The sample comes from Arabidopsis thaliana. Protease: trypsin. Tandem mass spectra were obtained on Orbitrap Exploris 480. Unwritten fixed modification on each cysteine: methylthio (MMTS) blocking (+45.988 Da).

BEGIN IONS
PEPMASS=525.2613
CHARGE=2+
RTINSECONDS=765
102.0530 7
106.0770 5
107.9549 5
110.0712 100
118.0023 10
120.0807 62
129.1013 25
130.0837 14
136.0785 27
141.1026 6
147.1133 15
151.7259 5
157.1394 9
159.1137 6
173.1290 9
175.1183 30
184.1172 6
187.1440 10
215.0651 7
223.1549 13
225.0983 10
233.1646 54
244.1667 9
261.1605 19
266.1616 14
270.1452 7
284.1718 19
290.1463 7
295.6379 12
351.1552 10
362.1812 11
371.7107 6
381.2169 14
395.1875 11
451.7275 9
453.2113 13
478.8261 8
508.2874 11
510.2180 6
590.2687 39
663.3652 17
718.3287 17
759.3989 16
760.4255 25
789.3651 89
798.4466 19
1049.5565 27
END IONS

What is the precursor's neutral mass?
Mass (neutral) 1048.508 Da, computed as (m/z − 1.00728) × 2.

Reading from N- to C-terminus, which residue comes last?
R (arginine).

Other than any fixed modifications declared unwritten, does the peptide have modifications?
No, none.

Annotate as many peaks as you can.
175.12 -> y1+ +R, 290.15 -> y2+ +D, 453.21 -> y3+ +Y, 590.27 -> y4+ +H, 295.64 -> y4++, 718.33 -> y5+ +Q, 789.37 -> y6+ +A, 395.19 -> y6++, 451.73 -> y7++ +L, 261.16 -> b2+ +FL, 351.16 -> y5-NH3++, 233.16 -> a2+, 110.07 -> imm H, 120.08 -> imm F, 136.08 -> imm Y

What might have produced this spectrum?
FLAQHYDR (0.99)

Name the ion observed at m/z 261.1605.
m/z 261.1605 is assigned as b2+, that is, the first 2 residues (FL), charge 1+.

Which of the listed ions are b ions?
b2.

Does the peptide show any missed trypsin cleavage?
There are none.